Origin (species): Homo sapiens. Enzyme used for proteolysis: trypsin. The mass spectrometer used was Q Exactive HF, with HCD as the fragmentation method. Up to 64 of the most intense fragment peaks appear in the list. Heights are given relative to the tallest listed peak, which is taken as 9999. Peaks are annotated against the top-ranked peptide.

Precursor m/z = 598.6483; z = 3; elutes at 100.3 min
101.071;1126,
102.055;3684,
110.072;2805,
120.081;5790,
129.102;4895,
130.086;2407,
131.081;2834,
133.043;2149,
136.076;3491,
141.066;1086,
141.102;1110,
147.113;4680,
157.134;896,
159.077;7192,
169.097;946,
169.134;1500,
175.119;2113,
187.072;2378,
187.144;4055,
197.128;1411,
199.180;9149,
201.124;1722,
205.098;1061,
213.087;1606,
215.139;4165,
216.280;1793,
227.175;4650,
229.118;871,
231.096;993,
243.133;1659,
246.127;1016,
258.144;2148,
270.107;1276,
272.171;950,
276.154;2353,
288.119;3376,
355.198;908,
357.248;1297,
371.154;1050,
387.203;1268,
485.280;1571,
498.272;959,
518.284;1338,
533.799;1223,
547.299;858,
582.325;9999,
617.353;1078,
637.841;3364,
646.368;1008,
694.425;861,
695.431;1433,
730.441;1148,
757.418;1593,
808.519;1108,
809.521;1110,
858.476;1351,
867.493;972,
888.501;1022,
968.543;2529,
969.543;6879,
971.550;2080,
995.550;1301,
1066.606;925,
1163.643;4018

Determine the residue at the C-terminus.
It is lysine (K).

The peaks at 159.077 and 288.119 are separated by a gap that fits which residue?
The step is 129.042; glutamate (E) has residue mass 129.043 and matches it.

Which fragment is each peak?
- 147.113: y1 +K
- 276.154: y2 +E
- 518.284: y4 +LE
- 617.353: y5 +V
- 730.441: y6 +L
- 867.493: y7 +H
- 995.550: y9 +GA
- 498.272: y9++
- 533.799: y10++ +A
- 1163.643: y11 +P
- 582.325: y11++
- 159.077: b2 +TG
- 288.119: b3 +E
- 129.102: y1-H2O
- 130.086: y1-NH3
- 258.144: y2-H2O
- 637.841: y12-H2O++
- 141.066: b2-H2O
- 270.107: b3-H2O
- 371.154: b4-H2O
- 131.081: a2
- 547.299: internal PAGAHL
- 102.055: immonium E
- 110.072: immonium H

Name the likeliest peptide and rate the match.
TGETLEPAGAHLVLEEK, secure

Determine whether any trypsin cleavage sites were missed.
No missed sites.